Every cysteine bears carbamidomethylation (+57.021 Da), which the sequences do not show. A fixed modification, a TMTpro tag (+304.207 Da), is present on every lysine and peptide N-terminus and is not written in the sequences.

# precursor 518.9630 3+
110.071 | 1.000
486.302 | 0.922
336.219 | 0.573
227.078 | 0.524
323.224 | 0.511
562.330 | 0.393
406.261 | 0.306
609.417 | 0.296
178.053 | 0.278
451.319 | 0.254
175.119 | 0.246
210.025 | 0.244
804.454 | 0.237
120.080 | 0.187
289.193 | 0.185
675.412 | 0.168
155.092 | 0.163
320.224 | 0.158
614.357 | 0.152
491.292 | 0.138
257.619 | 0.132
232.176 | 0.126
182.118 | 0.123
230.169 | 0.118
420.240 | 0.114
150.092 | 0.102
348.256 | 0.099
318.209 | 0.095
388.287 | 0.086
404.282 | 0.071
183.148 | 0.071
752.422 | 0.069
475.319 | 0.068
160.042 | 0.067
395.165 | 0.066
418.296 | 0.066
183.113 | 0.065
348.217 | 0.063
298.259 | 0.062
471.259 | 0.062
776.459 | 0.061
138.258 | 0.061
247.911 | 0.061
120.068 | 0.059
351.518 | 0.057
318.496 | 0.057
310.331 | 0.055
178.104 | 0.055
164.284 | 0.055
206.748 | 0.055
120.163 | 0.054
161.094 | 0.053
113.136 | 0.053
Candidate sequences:
1) WALEHQPLTR, probability 99%
Modified residues: only the fixed ones; Theoretical neutral mass: 1553.8639 Da; Intensity explained: 37%; Backbone bonds with an ion: 7 of 9; Measured neutral mass: 1553.867 Da; Stretches of unproven order: P7-T9
Fragment annotation: imm. H 110.071 | y4 486.302 | b2 562.330 | y1 175.119 | b4 804.454 | b3 675.412 | y5 614.357 | b1 491.292 | EHQ internal 395.165 | b5++ 471.259 | a4 776.459

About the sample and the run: Digest: trypsin. Instrument used: Orbitrap Exploris 480. Multiply charged fragments may be listed at their singly charged m/z, since the data were charge-deconvoluted.